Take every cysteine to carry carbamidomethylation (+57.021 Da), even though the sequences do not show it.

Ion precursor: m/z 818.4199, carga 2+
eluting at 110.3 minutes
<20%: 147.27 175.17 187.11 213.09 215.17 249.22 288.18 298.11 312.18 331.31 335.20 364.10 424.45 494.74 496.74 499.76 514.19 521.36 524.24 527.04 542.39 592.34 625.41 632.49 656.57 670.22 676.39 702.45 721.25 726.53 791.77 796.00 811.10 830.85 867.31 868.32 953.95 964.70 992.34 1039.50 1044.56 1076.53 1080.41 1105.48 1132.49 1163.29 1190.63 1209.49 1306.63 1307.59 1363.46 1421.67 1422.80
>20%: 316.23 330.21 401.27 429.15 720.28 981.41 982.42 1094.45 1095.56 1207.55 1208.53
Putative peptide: ITDVIINFQAWCR, 99%
Chemical formula: C74H114N20O20S | Calculated mass: 1634.8239 Da | Error: +0.8 ppm | Backbone bonds with an ion: 11 of 12 | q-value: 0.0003 | Observed mass: 1634.825 Da | Residues the ladder does not order: I1-T2
Assignments:
ion	m/z
y8	1094.45
y7	981.41
y9	1207.55
a4	401.27
b4	429.15
b3	330.21
y8+i	1095.56
y9+i	1208.53
y7+i	982.42
y5	720.28
y6	867.31
b5	542.39
y4	592.34
y10	1306.63
y11	1421.67
b3-18	312.18
a5	514.19
b2	215.17
a2	187.11
y3	521.36
y11+i	1422.80
y2	335.20
y6+i	868.32
y9-17	1190.63
y10+i	1307.59
y1	175.17
b5-18	524.24
y8-18	1076.53
y5+i	721.25
b9	1044.56

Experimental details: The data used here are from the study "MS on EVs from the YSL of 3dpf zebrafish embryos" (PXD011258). Material from Danio rerio was analysed. Sample conditions: material: extracellular vesicles. The enzyme used for digestion was trypsin. Which instrument and fragmentation? LTQ Orbitrap and HCD. Fragments were measured at unit resolution, so match them within 0.5 m/z.